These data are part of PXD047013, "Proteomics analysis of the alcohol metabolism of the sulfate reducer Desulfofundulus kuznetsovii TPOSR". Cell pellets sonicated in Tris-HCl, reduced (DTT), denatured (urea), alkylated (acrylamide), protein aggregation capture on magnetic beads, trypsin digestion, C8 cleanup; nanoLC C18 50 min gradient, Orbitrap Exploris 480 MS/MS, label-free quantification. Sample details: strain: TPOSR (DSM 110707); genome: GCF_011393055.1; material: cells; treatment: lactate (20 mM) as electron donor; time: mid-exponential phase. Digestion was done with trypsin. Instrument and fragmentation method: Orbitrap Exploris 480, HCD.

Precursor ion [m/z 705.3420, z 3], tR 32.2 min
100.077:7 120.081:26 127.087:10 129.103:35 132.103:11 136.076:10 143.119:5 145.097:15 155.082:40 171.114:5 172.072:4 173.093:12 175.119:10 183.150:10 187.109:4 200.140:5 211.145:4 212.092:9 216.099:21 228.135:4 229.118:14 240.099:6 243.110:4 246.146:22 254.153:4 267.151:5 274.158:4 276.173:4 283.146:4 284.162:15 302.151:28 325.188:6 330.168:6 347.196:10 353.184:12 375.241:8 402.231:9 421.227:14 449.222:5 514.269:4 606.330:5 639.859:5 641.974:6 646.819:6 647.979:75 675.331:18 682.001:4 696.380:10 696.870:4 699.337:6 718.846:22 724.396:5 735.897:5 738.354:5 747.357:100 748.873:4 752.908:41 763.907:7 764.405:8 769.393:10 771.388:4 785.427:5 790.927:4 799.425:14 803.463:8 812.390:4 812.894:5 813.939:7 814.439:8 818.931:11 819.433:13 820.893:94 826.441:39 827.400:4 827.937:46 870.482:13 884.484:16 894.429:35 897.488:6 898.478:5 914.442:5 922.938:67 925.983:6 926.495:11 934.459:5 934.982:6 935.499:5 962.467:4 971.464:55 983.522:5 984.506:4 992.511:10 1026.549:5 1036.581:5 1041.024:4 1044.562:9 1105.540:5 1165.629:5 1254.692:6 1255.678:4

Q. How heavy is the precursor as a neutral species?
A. 2113.004 Da, obtained as 3 × (m/z − 1.00728).

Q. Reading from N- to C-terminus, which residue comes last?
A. Arginine [R].

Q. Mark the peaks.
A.
747.357 → y(14)++
820.893 → y(15)++
647.979 → y(18)+++
922.938 → y(17)++
971.464 → y(18)++
155.082 → b(2)-H2O
894.429 → y(16)++
302.151 → int. PGF
120.081 → F immonium
718.846 → y(13)++
216.099 → int. GTG
675.331 → y(12)++
145.097 → a(2)
173.093 → b(2)
175.119 → y(1)
402.231 → y(6)++
803.463 → y(6)
646.819 → y(11)++
699.337 → parent-H2O+++
449.222 → int. PGFF
738.354 → y(14)-H2O++
962.467 → y(18)-H2O++

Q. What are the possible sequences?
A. ATPGFFGSGTGSEDVMERLR (confidence 0.99)